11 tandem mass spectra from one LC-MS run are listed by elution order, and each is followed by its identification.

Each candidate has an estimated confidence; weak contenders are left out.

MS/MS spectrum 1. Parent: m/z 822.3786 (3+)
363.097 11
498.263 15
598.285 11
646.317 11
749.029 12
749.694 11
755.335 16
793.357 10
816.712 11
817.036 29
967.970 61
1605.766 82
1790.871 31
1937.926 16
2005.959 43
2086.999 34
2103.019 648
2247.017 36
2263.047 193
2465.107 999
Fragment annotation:
1605.77: y12
1790.87: y14 +GK
967.97: y16^2 +GS
2005.96: y17 +A
2103.02: y18 +P
2263.05: y19 +C[Carbamidomethyl]
363.10: b3 +SDC[Carbamidomethyl]
2465.11: prec
498.26: int PAGSGK
Possible sequences:
* SDC[Carbamidomethyl]PAGSGKPWTEC[Carbamidomethyl]NYLPNRR: 90%

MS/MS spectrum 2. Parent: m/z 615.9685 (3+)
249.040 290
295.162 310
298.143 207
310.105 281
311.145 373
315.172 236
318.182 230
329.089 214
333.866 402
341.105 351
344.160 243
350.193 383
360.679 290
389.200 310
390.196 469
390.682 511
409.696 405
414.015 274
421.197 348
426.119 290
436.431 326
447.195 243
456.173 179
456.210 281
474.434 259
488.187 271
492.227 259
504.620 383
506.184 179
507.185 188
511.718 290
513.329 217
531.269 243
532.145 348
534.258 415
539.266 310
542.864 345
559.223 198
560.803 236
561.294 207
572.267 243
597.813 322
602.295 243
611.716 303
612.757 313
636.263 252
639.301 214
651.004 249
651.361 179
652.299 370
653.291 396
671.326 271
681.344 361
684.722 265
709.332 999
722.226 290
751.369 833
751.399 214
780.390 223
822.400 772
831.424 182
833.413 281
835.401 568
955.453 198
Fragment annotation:
390.20: y3 +ENK
652.30: y5 +FD
751.37: y6 +V
822.40: y7 +A
315.17: b3 +ADK
572.27: b5 +EQ
709.33: b6 +H
390.68: b7^2 +A
456.21: b8^2 +M
671.33: b12^2
298.14: b3-17
447.20: b8-18^2
539.27: b10-18^2
318.18: int AVF
Possible sequences:
* ADKEQHAMLAVFDENK: 99%

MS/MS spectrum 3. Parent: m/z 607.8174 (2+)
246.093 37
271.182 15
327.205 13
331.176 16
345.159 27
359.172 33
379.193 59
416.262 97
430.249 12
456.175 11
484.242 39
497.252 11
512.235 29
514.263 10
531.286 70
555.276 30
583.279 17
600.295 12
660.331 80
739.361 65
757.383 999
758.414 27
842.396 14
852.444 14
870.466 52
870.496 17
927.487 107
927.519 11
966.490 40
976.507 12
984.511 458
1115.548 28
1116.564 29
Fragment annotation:
416.26: y4
531.29: y5 +D
660.33: y6 +E
757.38: y7 +P
379.19: y7^2
870.47: y8 +L
927.49: y9 +G
984.51: y10 +G
1115.55: y11 +M
345.16: b4
514.26: y5-17
966.49: y10-18
484.24: y10-17^2
359.17: int MGGL
512.24: int PEDGL
Possible sequences:
* VMGGLPEDGLAR: 99%

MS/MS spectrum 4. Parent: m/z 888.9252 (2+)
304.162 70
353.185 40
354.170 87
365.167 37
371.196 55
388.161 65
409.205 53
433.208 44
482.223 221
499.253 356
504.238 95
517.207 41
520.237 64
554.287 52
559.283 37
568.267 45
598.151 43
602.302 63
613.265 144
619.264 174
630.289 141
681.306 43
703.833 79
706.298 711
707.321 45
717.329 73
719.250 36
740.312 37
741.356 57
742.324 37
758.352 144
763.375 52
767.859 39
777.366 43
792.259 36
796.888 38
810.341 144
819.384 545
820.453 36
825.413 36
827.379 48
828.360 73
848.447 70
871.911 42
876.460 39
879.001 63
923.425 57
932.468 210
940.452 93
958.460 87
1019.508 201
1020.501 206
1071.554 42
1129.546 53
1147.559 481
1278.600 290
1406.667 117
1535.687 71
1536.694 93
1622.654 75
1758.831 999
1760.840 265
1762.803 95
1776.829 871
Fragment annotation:
304.16: y2 +ER
433.21: y3 +E
504.24: y4 +A
619.26: y5 +D
706.30: y6 +S
819.38: y7 +I
932.47: y8 +L
1019.51: y9 +S
1147.56: y10 +Q
1278.60: y11 +M
1406.67: y12 +Q
703.83: y12^2
1535.69: y13 +E
371.20: b3 +QIE
499.25: b4 +Q
630.29: b5 +M
758.35: b6 +Q
958.46: b8 +SL
1071.55: b9 +I
1129.55: y10-18
353.19: b3-18
354.17: b3-17
482.22: b4-17
613.27: b5-17
827.38: b7-18
828.36: b7-17
940.45: b8-18
517.21: int EQMQ
1536.69: y13 M+1
Possible sequences:
* QIEQMQSLISDAEER: 99%

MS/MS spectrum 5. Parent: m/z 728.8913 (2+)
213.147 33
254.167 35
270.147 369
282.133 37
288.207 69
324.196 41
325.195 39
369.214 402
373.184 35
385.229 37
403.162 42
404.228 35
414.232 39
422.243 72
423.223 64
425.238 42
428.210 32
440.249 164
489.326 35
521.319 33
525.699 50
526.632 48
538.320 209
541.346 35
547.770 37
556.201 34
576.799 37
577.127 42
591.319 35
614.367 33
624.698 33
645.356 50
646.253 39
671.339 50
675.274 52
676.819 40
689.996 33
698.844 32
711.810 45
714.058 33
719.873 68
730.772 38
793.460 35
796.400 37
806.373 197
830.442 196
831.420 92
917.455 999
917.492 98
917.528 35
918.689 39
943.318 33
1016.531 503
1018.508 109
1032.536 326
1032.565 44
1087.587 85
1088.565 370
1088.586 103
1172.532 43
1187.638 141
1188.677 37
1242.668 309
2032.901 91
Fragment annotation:
806.37: y6
1032.54: y8 +LI
1242.67: y10 +PI
425.24: b4
538.32: b5 +L
719.87: prec-18^2
Possible sequences:
* VDPILIQC[Carbamidomethyl]LEEK: 90%

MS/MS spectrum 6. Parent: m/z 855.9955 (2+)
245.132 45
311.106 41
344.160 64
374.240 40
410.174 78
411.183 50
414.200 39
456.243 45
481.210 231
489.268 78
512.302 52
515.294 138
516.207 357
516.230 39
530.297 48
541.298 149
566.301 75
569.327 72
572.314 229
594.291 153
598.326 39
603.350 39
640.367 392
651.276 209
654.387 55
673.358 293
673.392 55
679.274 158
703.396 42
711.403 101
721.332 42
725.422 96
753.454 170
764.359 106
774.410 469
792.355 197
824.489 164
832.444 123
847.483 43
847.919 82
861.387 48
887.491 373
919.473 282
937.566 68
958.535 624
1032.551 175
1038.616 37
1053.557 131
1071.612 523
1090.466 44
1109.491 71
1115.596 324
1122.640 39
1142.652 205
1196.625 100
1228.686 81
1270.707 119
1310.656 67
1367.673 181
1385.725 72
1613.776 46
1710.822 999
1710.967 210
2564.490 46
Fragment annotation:
515.29: y5
572.31: y6 +G
673.36: y7 +T
774.41: y8 +T
887.49: y9 +L
958.54: y10 +A
1071.61: y11 +I
1142.65: y12 +A
1270.71: y13 +Q
1385.73: y14 +D
569.33: b5
640.37: b6 +A
753.45: b7 +I
824.49: b8 +A
937.57: b9 +L
1038.62: b10 +T
1122.64: b11-17
847.48: prec-17^2
1710.97: prec
Possible sequences:
* VLIDQAIALTTGPSVGR: 99%

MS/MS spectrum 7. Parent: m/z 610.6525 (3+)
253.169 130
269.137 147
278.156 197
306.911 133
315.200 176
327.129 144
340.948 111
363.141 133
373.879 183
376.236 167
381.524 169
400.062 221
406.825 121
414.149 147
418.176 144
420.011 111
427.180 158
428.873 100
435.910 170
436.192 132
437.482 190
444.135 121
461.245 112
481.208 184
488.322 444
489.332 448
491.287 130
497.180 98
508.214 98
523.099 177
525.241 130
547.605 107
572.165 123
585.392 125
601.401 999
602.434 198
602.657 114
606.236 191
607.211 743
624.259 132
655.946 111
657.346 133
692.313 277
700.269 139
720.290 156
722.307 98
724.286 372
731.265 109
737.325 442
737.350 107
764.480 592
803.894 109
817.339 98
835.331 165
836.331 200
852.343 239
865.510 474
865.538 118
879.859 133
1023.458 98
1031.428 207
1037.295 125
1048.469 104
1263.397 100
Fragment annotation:
488.32: y4
601.40: y5 +L
764.48: y6 +Y
865.51: y7 +T
737.33: b6
852.34: b7 +D
606.24: b5-18
607.21: b5-17
720.29: b6-17
835.33: b7-17
1048.47: b9-18
491.29: int ITYL
Possible sequences:
* QENHDIDITYLILSR: 90%

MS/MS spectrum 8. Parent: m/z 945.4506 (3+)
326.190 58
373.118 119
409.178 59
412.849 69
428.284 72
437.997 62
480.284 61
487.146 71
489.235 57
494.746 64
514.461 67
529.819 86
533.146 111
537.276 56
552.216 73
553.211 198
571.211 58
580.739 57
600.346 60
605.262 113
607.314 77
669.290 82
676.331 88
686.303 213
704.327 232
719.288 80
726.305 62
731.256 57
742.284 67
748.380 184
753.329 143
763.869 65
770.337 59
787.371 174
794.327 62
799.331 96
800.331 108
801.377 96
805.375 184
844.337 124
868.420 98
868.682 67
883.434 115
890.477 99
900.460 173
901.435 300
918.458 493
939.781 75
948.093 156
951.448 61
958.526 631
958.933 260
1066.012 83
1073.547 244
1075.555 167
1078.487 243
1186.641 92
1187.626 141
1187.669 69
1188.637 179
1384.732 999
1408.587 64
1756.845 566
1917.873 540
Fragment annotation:
748.38: y7
958.53: y9 +PL
1073.55: y10 +D
537.28: y10^2
1186.64: y11 +L
1384.73: y13 +PT
1756.85: y16 +PDC[Carbamidomethyl]
958.93: y17^2 +C[Carbamidomethyl]
1066.01: y19^2 +TI
605.26: b5
704.33: b6 +V
805.38: b7 +T
918.46: b8 +I
1078.49: b9 +C[Carbamidomethyl]
763.87: y14-18^2
787.37: b7-18
900.46: b8-18
901.44: b8-17
676.33: a6
939.78: prec-17^3
373.12: int C[Carbamidomethyl]PD
489.24: int LEM[Oxidation]V
533.15: int C[Carbamidomethyl]PDC[Carbamidomethyl]
Possible sequences:
* TNLEM[Oxidation]VTIC[Carbamidomethyl]PDC[Carbamidomethyl]PTLDPLNSTEGLK: 90%

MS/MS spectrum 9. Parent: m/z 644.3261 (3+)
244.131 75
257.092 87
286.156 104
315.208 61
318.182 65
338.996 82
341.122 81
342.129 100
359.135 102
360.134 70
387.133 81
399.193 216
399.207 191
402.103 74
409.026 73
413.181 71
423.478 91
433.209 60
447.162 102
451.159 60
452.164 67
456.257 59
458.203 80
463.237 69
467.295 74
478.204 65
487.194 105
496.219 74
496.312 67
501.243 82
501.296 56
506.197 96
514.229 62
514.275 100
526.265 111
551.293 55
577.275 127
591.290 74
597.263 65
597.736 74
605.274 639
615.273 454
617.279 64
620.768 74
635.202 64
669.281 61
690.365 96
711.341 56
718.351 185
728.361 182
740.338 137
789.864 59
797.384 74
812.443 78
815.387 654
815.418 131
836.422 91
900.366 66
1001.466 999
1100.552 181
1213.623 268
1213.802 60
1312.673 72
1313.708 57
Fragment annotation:
399.19: y3 +HDK
514.23: y4 +D
615.27: y5 +T
728.36: y6 +I
815.39: y7 +S
1001.47: y8 +W
501.24: y8^2
1100.55: y9 +V
1213.62: y10 +L
1312.67: y11 +V
318.18: b3 +IFG
433.21: b4 +D
718.35: b6 +WV
244.13: y2-18
496.22: y4-18
597.26: y5-18
711.34: y6-17
797.38: y7-18
690.37: a6
286.16: int WV
359.14: int GDW
458.20: int GDWV
Possible sequences:
* IFGDWVLVWSITDHDK: 99%

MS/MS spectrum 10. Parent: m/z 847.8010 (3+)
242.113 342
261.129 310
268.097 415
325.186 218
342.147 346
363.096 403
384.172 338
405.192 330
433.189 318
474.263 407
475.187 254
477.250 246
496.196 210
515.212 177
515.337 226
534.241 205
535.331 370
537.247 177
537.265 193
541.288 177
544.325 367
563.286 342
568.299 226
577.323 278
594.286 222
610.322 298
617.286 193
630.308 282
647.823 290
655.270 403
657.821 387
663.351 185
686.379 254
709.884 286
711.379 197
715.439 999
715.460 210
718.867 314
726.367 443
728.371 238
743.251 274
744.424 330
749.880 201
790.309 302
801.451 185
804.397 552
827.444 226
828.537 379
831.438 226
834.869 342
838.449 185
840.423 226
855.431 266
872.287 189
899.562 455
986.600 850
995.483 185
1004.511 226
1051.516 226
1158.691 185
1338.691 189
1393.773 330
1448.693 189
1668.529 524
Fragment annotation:
515.34: y4
715.44: y6 +VT
828.54: y7 +L
899.56: y8 +A
986.60: y9 +S
544.33: y10^2 +T
610.32: b6
711.38: b7 +T
535.33: y10-18^2
Possible sequences:
* AQLPEATDVIIDTSTSALVTVLQR: 90%

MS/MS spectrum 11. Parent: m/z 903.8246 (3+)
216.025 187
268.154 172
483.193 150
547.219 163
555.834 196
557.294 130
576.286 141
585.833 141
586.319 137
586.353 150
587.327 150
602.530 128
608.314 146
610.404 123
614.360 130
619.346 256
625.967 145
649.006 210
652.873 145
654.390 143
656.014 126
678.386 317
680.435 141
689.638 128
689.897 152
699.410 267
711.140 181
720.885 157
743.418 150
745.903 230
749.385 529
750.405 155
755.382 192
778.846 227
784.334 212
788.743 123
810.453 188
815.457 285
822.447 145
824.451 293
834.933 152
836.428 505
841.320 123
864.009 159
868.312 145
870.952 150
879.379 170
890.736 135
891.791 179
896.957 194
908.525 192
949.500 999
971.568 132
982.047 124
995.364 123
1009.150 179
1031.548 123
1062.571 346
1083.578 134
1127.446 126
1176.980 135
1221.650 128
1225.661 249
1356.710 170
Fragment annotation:
586.32: y4
749.39: y5 +Y
836.43: y6 +S
949.50: y7 +L
1062.57: y8 +L
1225.66: y9 +Y
1356.71: y10 +M
870.95: y14^2
824.45: b15^2
619.35: b12-17^2
Possible sequences:
* IDKLVESLAPSTVMYLLSYIYYK: 90%

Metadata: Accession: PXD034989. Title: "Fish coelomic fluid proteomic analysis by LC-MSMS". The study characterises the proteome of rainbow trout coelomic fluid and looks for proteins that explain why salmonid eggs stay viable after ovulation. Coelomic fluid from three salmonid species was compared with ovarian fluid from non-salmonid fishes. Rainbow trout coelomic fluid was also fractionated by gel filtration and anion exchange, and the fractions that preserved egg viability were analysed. Peptides were produced with trypsin as the protease. The spectra were recorded on timsTOF Pro.